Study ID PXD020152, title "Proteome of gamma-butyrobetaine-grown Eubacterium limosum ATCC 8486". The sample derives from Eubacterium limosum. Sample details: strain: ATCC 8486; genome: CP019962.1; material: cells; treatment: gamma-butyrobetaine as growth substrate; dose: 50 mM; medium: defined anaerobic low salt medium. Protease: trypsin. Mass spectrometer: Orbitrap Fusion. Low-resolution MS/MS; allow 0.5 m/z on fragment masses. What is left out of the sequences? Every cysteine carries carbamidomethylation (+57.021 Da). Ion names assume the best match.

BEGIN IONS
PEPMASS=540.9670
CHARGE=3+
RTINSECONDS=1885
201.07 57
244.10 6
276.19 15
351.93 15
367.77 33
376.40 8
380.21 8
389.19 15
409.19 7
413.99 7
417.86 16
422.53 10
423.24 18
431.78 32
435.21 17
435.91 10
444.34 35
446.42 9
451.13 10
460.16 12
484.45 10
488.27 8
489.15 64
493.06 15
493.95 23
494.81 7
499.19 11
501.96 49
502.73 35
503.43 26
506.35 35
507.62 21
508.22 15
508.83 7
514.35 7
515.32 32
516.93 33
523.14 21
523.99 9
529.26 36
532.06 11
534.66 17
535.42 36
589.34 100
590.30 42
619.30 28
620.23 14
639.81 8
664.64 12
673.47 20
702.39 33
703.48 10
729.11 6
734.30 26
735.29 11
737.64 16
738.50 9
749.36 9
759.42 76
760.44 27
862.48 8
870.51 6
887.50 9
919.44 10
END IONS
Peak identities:
589.34,y5
759.42,y7
501.96,y9²⁺
590.30,y5 M+1
444.34,y8²⁺
506.35,b4
516.93,b9²⁺
702.39,y6
367.77,b6²⁺
431.78,b7²⁺
619.30,b5
760.44,y7 M+1
734.30,b6
673.47,y12²⁺ or b12²⁺
737.64,y13²⁺ or b13²⁺
389.19,y3
276.19,y2 or b2
351.93,y6²⁺
620.23,b5 M+1
460.16,b8²⁺
735.29,b6 M+1
919.44,b8
703.48,y6 M+1
887.50,y8
380.21,y7²⁺
488.27,b4-H2O
862.48,b7
870.51,y8-NH3
Top candidate: FKETIDQGLSLLEK
Probability correct: 99%
Also possible: none close
PTMs: none
Molecular formula: C73H121N17O24
Mass error: +1.3 ppm
Matched intensity: 54%
Bonds covered: 7 of 13
Protein: Alanine--tRNA ligase (alaS, A0AAC9QT51)
Location: 359-372
Protein's organism: Eubacterium limosum